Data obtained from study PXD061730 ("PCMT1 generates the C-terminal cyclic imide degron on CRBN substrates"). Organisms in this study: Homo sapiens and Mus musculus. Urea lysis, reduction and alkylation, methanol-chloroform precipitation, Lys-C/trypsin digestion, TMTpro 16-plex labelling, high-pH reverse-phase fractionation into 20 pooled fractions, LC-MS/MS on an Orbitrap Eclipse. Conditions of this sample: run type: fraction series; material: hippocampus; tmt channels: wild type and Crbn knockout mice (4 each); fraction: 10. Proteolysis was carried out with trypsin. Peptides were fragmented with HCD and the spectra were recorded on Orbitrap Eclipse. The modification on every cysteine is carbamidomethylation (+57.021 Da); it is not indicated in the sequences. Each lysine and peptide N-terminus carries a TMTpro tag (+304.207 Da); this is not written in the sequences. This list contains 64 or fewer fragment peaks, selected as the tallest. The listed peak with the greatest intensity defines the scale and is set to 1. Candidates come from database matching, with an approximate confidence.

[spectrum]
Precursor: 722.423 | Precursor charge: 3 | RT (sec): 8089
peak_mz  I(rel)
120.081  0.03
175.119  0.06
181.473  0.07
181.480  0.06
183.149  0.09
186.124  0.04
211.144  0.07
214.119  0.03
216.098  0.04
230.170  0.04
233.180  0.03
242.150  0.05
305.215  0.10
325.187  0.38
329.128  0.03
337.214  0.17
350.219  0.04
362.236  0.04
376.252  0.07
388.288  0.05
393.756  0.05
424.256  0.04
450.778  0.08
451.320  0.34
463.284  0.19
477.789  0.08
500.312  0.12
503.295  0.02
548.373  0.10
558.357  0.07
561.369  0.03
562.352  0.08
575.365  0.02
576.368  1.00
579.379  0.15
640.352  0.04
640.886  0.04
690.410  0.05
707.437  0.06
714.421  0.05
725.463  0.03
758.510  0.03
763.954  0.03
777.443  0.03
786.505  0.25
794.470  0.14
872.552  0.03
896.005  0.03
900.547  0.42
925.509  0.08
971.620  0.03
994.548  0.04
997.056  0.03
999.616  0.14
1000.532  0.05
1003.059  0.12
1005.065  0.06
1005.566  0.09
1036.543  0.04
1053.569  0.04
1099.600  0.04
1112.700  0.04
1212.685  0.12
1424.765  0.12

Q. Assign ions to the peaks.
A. 451.320 (y1 +K), 579.379 (y2 +Q), 707.437 (y3 +Q), 794.470 (y4 +S), 925.509 (y5 +M), 1053.569 (y6 +Q), 362.236 (b1 +G), 463.284 (b2 +T), 576.368 (b3 +L), 786.505 (b5 +PL), 900.547 (b6 +N), 999.616 (b7 +V), 1112.700 (b8 +I), 561.369 (y2-H2O), 562.352 (y2-NH3), 690.410 (y3-NH3), 777.443 (y4-NH3), 1036.543 (y6-NH3), 558.357 (b3-H2O), 548.373 (a3), 758.510 (a5), 872.552 (a6), 971.620 (a7), 183.149 (int(LP-CO)), 186.124 (int(NV-CO)), 211.144 (int(LP)), 214.119 (int(NV)), 216.098 (int(SQ)), 242.150 (int(IQ)), 325.187 (int(PLN)), 424.256 (int(PLNV)), 305.215 (cleaved tag)

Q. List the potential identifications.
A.
* GTLPLNVIQMSQQK, 99%

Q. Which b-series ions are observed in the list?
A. b1, b2, b3, b5, b6, b7 and b8.

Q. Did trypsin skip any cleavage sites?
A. It has none.

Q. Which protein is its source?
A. Protein shisa-6 (SHISA6, Q6ZSJ9, Homo sapiens), residues 339 to 352; number of other genes with the same peptide: 1.